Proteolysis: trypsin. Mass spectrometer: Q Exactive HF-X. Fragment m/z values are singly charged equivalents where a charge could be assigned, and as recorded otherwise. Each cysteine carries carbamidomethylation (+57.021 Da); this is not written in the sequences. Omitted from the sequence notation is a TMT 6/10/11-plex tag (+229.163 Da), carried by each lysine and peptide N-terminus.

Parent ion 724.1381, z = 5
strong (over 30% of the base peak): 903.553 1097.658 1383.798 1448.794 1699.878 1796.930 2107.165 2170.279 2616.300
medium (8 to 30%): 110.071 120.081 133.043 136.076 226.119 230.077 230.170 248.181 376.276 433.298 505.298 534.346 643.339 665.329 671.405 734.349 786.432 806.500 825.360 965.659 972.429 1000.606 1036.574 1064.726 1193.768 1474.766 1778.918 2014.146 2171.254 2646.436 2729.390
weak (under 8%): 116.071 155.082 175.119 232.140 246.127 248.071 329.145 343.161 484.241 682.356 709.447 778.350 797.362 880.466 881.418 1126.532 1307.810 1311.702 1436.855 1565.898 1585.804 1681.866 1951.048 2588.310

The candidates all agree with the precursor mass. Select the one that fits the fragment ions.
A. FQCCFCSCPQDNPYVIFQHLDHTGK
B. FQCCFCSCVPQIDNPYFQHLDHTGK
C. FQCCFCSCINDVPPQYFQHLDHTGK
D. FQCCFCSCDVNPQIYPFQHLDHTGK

FQCCFCSCINDVPPQYFQHLDHTGK, choice C. The counts of b and y ions that match are 11 for A, 12 for B, 14 for C and 11 for D.

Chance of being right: 99%
Marked peaks: {"y1+": 376.276, "y2+": 433.298, "y3+": 534.346, "y4+": 671.405, "y5+": 786.432, "y7+": 1036.574, "y9+": 1311.702, "y10+": 1474.766, "y12+": 1699.878, "y13+": 1796.930, "b2+": 505.298, "b3+": 665.329, "b4+": 825.360, "b5+": 972.429, "y11-NH3+": 1585.804, "y12-H2O+": 1681.866, "y13-H2O+": 1778.918, "a4+": 797.362, "int NDV": 329.145, "int IND": 343.161, "immonium H": 110.071, "immonium F": 120.081, "immonium C(cam)": 133.043, "immonium Y": 136.076, "cleaved tag": 230.170}